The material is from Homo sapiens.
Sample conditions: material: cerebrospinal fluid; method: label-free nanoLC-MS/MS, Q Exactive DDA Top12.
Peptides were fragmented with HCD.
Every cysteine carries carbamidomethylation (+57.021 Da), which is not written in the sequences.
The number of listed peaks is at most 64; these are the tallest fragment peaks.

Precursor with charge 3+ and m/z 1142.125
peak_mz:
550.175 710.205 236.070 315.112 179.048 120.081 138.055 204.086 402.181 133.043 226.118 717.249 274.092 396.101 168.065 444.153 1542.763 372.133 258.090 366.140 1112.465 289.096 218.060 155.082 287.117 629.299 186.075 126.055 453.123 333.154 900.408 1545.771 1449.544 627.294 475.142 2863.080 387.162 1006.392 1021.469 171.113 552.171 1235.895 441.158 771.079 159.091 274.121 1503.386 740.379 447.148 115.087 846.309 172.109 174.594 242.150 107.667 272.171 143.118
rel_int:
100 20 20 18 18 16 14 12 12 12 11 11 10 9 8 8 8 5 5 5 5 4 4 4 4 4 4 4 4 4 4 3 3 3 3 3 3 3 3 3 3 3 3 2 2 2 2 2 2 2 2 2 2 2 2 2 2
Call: AVANFFSGSCAPCADGTDFPQLCQLCPGCGC
Reliability: 90%
Formula: C141H210N40O48S6
Calculated mass: 3423.3545 Da
Share of listed intensity explained: 68%
Taxon: Homo sapiens
Order not fixed by the main ion series: A1-V2, N4-L25
Peak annotations: y5 = 550.175; y6 = 710.205; y2 = 236.070; int CPG = 315.112; y1 = 179.048; imm. F = 120.081; int QLC = 402.181; imm. C(cam) = 133.043; int PQ = 226.118; y3 = 396.101; int PCAD = 444.153; int PGCG = 372.133; int PC = 258.090; int CQ = 289.096; y2-H2O = 218.060; int PG = 155.082; y4 = 453.123; int ANF = 333.154; int PQLCQ = 627.294; int CPGC = 475.142; b2 = 171.113; int LC = 274.121; int PQLCQL = 740.379; b3 = 242.150; a2 = 143.118